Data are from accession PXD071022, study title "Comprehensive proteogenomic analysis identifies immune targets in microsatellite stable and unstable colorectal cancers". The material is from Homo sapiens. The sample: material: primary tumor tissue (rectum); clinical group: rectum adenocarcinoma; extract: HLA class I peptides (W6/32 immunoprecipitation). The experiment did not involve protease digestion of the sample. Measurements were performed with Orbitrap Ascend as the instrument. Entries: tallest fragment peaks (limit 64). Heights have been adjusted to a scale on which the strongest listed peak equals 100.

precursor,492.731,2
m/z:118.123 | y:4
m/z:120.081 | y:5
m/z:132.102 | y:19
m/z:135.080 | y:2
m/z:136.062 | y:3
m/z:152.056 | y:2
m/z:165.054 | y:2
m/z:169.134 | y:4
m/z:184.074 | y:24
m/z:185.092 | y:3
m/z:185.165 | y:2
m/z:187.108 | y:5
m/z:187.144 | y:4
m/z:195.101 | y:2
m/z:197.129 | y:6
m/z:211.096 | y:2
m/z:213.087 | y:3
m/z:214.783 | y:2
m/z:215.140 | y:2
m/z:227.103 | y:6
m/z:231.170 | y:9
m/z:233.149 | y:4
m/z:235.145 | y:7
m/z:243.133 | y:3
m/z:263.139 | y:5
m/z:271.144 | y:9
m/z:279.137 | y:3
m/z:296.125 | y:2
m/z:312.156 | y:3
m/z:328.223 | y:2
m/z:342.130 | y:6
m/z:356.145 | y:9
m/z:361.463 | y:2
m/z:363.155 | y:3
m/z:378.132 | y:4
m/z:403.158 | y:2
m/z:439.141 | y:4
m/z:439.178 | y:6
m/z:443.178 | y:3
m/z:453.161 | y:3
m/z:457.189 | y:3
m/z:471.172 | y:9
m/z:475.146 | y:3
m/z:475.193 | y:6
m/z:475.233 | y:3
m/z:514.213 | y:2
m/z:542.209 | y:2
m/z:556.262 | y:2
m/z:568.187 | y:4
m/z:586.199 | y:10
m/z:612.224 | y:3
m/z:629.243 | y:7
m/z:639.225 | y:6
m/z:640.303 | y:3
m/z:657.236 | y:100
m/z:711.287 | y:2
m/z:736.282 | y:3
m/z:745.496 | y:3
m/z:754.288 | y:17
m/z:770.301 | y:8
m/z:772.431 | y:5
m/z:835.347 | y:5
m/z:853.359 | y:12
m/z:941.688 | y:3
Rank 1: DPEEDAPVL (confidence 99%)
Modifications: none | Monoisotopic mass: 983.4448 Da | Backbone bonds with an ion: 7 of 8 | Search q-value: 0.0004 | Taxon: Homo sapiens
Peak identities: y1 132.102 | int(PV-CO) 169.134 | a2 185.092 | int(PV) 197.129 | b2 213.087 | int(PE) 227.103 | y2 231.170 | y3 328.223 | b3 342.130 | int(PEE) 356.145 | a4 443.178 | b4-H2O 453.161 | b4 471.172 | int(PEEDA) 542.209 | b5-H2O 568.187 | b5 586.199 | a6 629.243 | b6-H2O 639.225 | b6 657.236 | b7-H2O 736.282 | b7 754.288 | b8-H2O 835.347 | b8 853.359